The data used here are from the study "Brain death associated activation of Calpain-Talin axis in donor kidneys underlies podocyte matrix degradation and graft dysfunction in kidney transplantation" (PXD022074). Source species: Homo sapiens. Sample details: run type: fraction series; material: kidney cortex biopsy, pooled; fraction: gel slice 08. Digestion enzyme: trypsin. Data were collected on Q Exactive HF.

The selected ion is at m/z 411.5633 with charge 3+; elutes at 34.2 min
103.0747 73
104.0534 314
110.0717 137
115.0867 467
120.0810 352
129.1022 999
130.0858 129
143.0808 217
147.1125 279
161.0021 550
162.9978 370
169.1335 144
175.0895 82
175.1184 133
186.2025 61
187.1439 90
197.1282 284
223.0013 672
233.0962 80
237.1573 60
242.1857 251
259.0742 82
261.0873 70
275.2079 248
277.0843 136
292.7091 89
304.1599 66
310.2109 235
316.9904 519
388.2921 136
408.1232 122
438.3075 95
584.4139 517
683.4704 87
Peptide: AAM[Oxidation]EMVPVLKK (low, 55%); alternatively AAMEM[Oxidation]VPVLKK (low, 40%)
Source protein: Dimethylglycine dehydrogenase, mitochondrial (DMGDH, Q9UI17)
Position in protein: 351-361
Taxon: Homo sapiens
Observed mass: 1231.668 Da
Fragment assignments, assuming the first: 129.1022 is y1-18; 584.4139 is y5; 115.0867 is a2; 104.0534 is Imm-M; 147.1125 is y1; 275.2079 is y2; 310.2109 is PVL internal; 143.0808 is b2; 388.2921 is y3; 130.0858 is y1-17; 408.1232 is M[Oxidation]EM internal; 438.3075 is PVLK internal; 292.7091 is y5^2+; 683.4704 is y6